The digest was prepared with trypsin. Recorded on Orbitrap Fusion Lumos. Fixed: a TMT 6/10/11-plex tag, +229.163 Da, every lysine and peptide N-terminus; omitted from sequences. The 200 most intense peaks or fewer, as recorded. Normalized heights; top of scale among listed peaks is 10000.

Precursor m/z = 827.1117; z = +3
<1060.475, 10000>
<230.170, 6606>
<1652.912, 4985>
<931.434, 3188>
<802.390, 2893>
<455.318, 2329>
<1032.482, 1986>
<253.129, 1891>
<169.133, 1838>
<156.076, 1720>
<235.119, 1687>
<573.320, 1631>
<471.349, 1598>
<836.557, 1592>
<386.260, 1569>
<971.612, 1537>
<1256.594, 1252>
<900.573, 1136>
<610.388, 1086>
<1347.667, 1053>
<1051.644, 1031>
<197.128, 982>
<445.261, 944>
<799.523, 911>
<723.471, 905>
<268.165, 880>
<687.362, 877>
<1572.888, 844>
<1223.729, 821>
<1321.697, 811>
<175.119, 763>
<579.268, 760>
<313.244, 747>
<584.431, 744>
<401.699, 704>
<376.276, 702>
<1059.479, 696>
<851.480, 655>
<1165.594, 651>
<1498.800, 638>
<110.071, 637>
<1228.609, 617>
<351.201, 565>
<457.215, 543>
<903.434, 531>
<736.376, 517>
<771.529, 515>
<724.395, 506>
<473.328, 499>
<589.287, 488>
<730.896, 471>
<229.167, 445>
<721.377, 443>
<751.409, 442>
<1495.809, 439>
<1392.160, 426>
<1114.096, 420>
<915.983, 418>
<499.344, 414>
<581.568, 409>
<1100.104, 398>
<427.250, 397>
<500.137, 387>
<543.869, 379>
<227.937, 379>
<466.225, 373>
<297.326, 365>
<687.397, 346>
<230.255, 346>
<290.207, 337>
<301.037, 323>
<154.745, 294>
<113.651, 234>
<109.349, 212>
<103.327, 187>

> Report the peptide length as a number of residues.
18 residues in total.

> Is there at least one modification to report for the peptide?
Negative.

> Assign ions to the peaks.
156.076 [y1], 253.129 [y2], 610.388 [y3], 723.471 [y4], 836.557 [y5], 1051.644 [y7], 1223.729 [y9], 445.261 [b2], 573.320 [b3], 687.362 [b4], 802.390 [b5], 931.434 [b6], 1060.475 [b7], 1256.594 [b9], 1114.096 [b16++], 235.119 [y2-H2O], 427.250 [b2-H2O], 903.434 [a6], 1032.482 [a7], 268.165 [PVA internal], 584.431 [LLK internal], 110.071 [H immonium], 230.170 [intact tag]

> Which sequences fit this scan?
SQQNDEEPVATSQLLKPH
Confidence: 99%